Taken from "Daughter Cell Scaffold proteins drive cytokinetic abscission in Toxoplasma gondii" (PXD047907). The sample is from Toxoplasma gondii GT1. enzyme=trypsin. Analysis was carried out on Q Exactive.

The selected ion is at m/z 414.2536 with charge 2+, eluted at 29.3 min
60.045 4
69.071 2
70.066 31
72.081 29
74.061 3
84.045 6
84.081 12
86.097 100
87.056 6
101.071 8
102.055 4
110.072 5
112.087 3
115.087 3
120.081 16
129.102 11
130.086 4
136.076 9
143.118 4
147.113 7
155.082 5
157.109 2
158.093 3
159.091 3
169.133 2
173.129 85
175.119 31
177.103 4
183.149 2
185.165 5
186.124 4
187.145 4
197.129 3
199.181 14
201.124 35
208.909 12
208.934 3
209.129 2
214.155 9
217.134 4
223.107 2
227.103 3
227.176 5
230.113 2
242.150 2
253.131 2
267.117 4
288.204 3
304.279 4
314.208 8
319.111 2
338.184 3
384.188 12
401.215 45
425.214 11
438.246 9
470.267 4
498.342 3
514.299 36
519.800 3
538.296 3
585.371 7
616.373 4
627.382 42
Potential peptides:
- SLILPER - likely
Fragment matches: a1 at 60.045; imm. P at 70.066; imm. E-H2O at 84.045; imm. L/I at 86.097; imm. E at 102.055; imm. R-NH3 at 112.087; y1-H2O at 157.109; y1-NH3 at 158.093; a2 at 173.129; y1 at 175.119; internal-LI-CO at 199.181; b2 at 201.124; internal-PE at 227.103; internal-LI at 227.176; b3 at 314.208; y3-NH3 at 384.188; y3 at 401.215; y4 at 514.299; y5 at 627.382